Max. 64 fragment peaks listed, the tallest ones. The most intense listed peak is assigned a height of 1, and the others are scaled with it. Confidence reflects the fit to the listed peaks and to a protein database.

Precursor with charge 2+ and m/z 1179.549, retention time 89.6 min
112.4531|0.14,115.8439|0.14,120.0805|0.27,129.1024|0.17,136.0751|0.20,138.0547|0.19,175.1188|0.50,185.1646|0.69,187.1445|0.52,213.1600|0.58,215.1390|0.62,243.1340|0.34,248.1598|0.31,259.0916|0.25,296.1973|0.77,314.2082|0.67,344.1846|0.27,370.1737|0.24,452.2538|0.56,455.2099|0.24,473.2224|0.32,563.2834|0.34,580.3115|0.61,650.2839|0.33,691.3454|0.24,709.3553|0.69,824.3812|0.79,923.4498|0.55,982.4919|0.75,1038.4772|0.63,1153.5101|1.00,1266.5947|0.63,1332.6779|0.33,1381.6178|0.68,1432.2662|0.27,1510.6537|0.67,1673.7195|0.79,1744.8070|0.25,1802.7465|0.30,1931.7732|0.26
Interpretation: LVTLEEYEDLDDVDEQGFTK, probability 0.99
Modifications: none
Formula: C103H156N22O41
Calculated mass: 2357.0798 Da
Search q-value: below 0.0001
Source protein: Uncharacterized protein (TGME49_288570, A0A125YXS1)
Position in protein: 296-315
Protein's organism: Toxoplasma gondii
Marked peaks: {"Imm-F": 120.0805, "y1-H2O": 129.1024, "Imm-Y": 136.0751, "a2": 185.1646, "int(TL-CO)": 187.1445, "b2": 213.1600, "int(TL)": 215.1390, "int(LE)": 243.1340, "y2": 248.1598, "int(EE)": 259.0916, "b3-H2O": 296.1973, "b3": 314.2082, "int(TLE)": 344.1846, "y4": 452.2538, "int(TLEE)": 473.2224, "y5-NH3": 563.2834, "y5": 580.3115, "y6-H2O": 691.3454, "y6": 709.3553, "y7": 824.3812, "y8": 923.4498, "y9": 1038.4772, "y10": 1153.5101, "y11": 1266.5947, "y12": 1381.6178, "y13": 1510.6537, "y14": 1673.7195, "y15": 1802.7465}

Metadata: The sample was obtained from Toxoplasma gondii ME49. Experimental condition: strain: ME49; extract: in-gel tryptic digest. Proteolysis was carried out with trypsin. Instrument of acquisition: Orbitrap Eclipse.